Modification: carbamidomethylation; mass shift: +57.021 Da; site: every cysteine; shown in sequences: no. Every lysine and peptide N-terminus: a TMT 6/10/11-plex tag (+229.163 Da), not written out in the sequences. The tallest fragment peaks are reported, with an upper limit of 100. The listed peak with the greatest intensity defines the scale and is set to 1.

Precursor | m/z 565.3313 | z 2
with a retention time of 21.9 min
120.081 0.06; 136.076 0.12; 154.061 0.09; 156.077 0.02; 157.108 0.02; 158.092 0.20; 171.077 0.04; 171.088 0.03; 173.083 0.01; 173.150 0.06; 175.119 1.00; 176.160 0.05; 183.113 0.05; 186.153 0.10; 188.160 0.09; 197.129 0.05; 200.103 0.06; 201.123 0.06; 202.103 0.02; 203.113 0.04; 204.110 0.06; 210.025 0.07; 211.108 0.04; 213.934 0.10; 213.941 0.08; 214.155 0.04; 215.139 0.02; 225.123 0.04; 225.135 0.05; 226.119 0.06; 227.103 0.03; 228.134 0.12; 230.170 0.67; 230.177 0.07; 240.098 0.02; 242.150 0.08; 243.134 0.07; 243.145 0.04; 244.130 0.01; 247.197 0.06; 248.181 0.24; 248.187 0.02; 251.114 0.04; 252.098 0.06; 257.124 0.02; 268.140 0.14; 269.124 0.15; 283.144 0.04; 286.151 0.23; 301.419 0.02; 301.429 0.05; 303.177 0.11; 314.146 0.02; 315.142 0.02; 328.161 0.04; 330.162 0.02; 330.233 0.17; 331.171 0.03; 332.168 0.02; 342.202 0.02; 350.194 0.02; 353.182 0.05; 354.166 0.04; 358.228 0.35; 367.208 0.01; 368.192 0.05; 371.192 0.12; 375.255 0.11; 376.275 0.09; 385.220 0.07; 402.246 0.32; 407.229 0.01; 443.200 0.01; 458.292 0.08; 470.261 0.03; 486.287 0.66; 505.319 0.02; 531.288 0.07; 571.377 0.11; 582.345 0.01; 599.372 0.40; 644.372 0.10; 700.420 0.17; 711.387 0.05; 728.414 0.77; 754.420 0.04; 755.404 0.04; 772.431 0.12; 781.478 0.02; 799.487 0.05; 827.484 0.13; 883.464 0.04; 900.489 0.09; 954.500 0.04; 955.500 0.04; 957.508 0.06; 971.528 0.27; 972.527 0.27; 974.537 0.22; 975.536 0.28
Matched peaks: y1-H2O (157.108), y1-NH3 (158.092), y1 (175.119), internal QL-CO (214.155), internal LE-CO (215.139), internal LE-H2O (225.123), internal VQ (228.134), intact tag (230.170), internal QL (242.150), internal LE (243.134), y2-NH3 (286.151), y2 (303.177), a1 (330.233), internal LEV (342.202), internal QLE-H2O (353.182), b1 (358.228), internal QLE (371.192), y3-NH3 (385.220), y3 (402.246), a2 (458.292), internal QLEV (470.261), b2 (486.287), y4 (531.288), a3 (571.377), b3-NH3 (582.345), b3 (599.372), y5 (644.372), a4 (700.420), b4-NH3 (711.387), b4 (728.414), y6-H2O (754.420), y6-NH3 (755.404), y6 (772.431), a5 (799.487), b5 (827.484)
Suggested sequence: QQLEVQR - 99%
Elemental formula: C45[13C]4H85N14[15N]O15
Calculated mass: 1128.6454 Da
Precursor error: +2.3 ppm
Backbone bonds with an ion: 6 of 6
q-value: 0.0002
From protein: Homer protein homolog 3 (Homer3, Q99JP6)
Protein's organism: Mus musculus
Order taken from the database: none

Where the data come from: The sample was sourced from Mus musculus. Recorded for this sample: run type: fraction series; material: hippocampus; time: 12 months of age; extract: RIPA-insoluble fraction (8 M urea, 2% SDS); tmt mix: wild type and N40K transgenic; fraction: 28. The proteins underwent trypsin digestion. Note that the data were acquired on Q Exactive HF with HCD fragmentation.